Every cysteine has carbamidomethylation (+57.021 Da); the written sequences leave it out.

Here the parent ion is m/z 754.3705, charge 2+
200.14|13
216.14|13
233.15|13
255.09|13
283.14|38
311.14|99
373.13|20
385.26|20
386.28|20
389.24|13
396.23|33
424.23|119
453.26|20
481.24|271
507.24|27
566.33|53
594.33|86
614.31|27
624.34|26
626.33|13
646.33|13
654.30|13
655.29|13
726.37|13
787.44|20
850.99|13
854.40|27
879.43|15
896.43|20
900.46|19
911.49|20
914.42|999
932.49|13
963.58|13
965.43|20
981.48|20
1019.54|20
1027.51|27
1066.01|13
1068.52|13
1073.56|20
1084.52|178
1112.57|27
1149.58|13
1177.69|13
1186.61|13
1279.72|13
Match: [-17.0265]-QGAALGIPYFTACR
Confidence: strong
Other candidates: none
Chemical formula: C68H102N18O19S
Theoretical neutral mass: 1506.7289 Da
Bonds covered: 6 of 13
Residues whose order the peaks leave open: Q1-A4, P8-Y9, T11-R14
Annotation:
283.14	a4+
311.14	b4+
396.23	a5+
424.23	b5+
481.24	b6+
507.24	y4+
594.33	b7+
654.30	y5+
896.43	y7-H2O+
914.42	y7+
1027.51	y8+
1084.52	y9+

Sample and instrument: The enzyme used for digestion was trypsin.